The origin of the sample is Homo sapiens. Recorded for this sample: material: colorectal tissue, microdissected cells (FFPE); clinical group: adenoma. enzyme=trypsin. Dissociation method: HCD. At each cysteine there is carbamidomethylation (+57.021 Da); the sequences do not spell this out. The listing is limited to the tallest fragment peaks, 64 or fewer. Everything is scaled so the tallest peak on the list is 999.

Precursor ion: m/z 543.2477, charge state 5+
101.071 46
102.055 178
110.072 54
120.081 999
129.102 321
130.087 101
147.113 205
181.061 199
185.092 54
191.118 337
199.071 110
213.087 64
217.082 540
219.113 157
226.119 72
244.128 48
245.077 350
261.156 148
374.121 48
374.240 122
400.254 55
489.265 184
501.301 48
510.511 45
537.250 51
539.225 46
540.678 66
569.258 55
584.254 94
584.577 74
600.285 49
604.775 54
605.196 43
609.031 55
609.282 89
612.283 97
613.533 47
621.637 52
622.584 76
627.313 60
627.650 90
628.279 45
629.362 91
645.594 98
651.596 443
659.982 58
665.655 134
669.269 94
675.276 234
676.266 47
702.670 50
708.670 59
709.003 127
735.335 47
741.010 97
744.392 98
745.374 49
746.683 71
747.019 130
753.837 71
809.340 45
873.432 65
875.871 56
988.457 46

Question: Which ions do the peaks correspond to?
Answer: 147.113 is y1 +K, 261.156 is y2 +N, 374.240 is y3 +I, 489.265 is y4 +D, 612.283 is y10(2+), 627.313 is y16(3+), 665.655 is y17(3+) +D, 708.670 is y18(3+) +E, 746.683 is y19(3+) +N, 245.077 is b2 +DE, 374.121 is b3 +E, 129.102 is y1-18, 130.087 is y1-17, 244.128 is y2-17, 217.082 is a2, 101.071 is imm. Q, 102.055 is imm. E, 110.072 is imm. H, 627.650 is y16(3+) 13C, 709.003 is y18(3+) 13C, 747.019 is y19(3+) 13C

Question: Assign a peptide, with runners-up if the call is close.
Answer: DEETNEDSGRDLKPHEDQQDINK (99%)

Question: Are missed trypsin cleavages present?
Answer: Uncut after R10; total 1.

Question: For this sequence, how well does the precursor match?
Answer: The error is +4.2 ppm relative to the theoretical m/z of 543.2454.